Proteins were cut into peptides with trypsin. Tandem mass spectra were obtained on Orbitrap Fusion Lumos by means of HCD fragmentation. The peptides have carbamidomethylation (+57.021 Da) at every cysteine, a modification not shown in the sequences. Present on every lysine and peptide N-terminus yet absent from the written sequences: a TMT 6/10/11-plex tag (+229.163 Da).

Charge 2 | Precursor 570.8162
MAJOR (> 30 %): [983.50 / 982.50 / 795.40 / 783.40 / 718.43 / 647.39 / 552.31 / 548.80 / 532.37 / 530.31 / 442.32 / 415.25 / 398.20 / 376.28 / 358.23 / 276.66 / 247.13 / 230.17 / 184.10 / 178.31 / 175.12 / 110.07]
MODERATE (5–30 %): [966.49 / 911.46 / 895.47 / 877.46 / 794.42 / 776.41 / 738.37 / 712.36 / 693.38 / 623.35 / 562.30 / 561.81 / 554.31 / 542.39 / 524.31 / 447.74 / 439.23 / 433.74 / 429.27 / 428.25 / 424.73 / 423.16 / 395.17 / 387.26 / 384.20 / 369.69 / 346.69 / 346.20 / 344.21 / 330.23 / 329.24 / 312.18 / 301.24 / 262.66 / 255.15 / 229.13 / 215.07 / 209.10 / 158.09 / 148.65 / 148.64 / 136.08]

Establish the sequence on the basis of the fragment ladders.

In neutral form, the 2+ precursor at m/z 570.8162 has a mass of 1139.618 Da.

The y-ion series, read from the C-terminus, with a start of 19.018 (water plus a proton):
y1 175.12: +156.10 = R
y? 712.36: +537.24 = a gap of unknown composition
y? 783.40: +71.04 = A
Between the last y ion and the whole peptide (MH+): 357.23 = Q with the terminal +229.16

b ions in order from the N-terminus, measured from a proton (1.007):
b1 358.23: +357.22 = Q with the terminal +229.16
b2 429.27: +71.04 = A
b3 530.31: +101.04 = T
b4 693.38: +163.07 = Y
b5 794.42: +101.04 = T
b6 895.47: +101.05 = T
From the last b ion to the whole peptide (MH+ - H2O): 227.14 = a gap consistent with A + R, or L/I + N, or Q + V

b 895.47 plus y 175.12 differs from the neutral mass plus two protons by 71.04 = A

QATYTTAR matches; calculated mass 1139.614 Da.

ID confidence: secure
Peak labels: immonium Y (136.08), y1-17 (158.09), y1 (175.12), y2-17 (229.13), whole tag (230.17), a1 (330.23), b1 (358.23), b2 (429.27), b3 (530.31), prec-18^2 (561.81), prec-17^2 (562.30), b4 (693.38), y6 (712.36), b5-18 (776.41), y7 (783.40), b5 (794.42), b6-18 (877.46), b6 (895.47)